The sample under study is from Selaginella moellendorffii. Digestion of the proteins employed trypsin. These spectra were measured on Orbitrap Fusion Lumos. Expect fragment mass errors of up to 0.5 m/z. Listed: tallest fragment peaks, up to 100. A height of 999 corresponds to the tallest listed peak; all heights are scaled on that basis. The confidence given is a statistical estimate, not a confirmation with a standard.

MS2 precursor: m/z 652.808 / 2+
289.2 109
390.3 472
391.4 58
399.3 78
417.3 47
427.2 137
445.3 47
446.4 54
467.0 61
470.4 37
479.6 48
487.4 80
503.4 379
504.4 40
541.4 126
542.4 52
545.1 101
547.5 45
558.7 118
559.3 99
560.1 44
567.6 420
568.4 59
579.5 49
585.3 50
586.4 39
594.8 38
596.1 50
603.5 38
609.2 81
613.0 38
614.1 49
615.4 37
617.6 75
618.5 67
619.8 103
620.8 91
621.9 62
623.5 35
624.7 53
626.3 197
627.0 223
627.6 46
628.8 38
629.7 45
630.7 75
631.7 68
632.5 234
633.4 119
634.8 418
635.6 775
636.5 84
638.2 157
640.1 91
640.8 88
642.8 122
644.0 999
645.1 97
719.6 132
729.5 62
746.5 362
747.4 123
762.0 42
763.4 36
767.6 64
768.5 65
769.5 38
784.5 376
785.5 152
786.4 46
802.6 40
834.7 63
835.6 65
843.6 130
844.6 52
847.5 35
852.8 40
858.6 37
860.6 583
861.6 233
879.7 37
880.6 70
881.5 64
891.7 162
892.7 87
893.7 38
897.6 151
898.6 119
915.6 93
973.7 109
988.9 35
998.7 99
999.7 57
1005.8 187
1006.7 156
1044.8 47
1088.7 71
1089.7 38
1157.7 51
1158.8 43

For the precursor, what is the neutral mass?
Result 1303.601 Da; calc: (m/z − 1.00728) × 2.

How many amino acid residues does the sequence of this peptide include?
It contains 11 residues.

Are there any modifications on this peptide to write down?
None to report.

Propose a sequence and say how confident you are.
ESDLNNELTNR [0.99]

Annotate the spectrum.
m/z 289.2: y2
m/z 390.3: y3
m/z 503.4: y4
m/z 632.5: y5
m/z 746.5: y6
m/z 860.6: y7
m/z 973.7: y8
m/z 487.4: y8++
m/z 1088.7: y9
m/z 545.1: y9++
m/z 445.3: b4
m/z 559.3: b5
m/z 915.6: b8
m/z 729.5: y6-NH3
m/z 1157.7: y10-H2O
m/z 427.2: b4-H2O
m/z 541.4: b5-H2O
m/z 784.5: b7-H2O
m/z 998.7: b9-H2O
m/z 417.3: a4
m/z 644.0: prec-H2O++
m/z 391.4: y3 13C
m/z 504.4: y4 13C
m/z 633.4: y5 13C
m/z 747.4: y6 13C
m/z 785.5: b7-H2O 13C
m/z 861.6: y7 13C
m/z 1089.7: y9 13C
m/z 1158.8: y10-H2O 13C

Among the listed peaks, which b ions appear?
b4, b5 and b8.

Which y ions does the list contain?
y2, y3, y4, y5, y6, y7, y8 and y9.

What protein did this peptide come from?
Protein TIC 214 (ycf1, A0A482A2R6), residues 443 to 453 (other genes whose proteins hold it: 1).

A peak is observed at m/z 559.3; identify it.
The ion observed at m/z 559.3 is b5. It represents the first 5 residues (ESDLN), charge 1+.